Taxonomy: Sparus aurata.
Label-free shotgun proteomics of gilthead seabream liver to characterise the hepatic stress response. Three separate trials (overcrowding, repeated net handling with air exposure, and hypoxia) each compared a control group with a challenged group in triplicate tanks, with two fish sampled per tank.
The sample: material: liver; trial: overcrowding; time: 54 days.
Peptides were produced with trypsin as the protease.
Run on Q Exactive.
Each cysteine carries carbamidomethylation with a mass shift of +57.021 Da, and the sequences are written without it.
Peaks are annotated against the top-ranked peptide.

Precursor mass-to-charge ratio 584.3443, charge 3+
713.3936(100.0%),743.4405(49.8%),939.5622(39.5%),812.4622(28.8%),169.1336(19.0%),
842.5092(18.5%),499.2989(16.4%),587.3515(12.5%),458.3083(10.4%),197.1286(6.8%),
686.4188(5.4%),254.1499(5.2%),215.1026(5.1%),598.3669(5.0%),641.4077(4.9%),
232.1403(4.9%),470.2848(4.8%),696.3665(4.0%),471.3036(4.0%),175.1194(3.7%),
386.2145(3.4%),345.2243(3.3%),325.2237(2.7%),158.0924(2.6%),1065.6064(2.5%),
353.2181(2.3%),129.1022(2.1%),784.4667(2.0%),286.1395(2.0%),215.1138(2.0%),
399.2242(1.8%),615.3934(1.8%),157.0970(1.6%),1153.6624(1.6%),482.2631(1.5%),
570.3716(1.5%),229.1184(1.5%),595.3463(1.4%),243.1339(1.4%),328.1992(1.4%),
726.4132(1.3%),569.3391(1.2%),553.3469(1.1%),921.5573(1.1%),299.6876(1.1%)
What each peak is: 175.12 is y1; 232.14 is y2; 345.22 is y3; 458.31 is y4; 587.35 is y5; 686.42 is y6; 743.44 is y7; 842.51 is y8; 939.56 is y9; 470.28 is y9^2+; 1153.66 is y11; 158.09 is b3^2+; 386.21 is b4; 499.30 is b5; 598.37 is b6; 299.69 is b6^2+; 713.39 is b7; 812.46 is b8; 1065.61 is b11; 215.11 is y2-NH3; 328.20 is y3-NH3; 569.34 is y5-H2O; 726.41 is y7-NH3; 921.56 is y9-H2O; 696.37 is b7-NH3; 471.30 is a5; 570.37 is a6; 784.47 is a8; 129.10 is int(VG-CO); 157.10 is int(VG); 169.13 is int(VP-CO); 197.13 is int(VP); 215.10 is int(VD); 229.12 is int(VE); 243.13 is int(EL); 254.15 is int(PVG); 286.14 is int(GVE); 353.22 is int(VPVG); 399.22 is int(AIVD); 482.26 is int(PVGVE); 595.35 is int(PVGVEL)
Top candidate: RTGAIVDVPVGVELLGR (confidence 0.99)
Chemical formula: C77H135N23O23; Theoretical neutral mass: 1750.0101 Da; Precursor mass error: +0.5 ppm; Matched intensity: 97%; Cleavages seen: 14 of 16; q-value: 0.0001; Protein match: ATP synthase subunit alpha (ATP5F1A, A0A671UWY1); Location: 139-155; Organism: Sparus aurata; Order taken from the database: R1-G3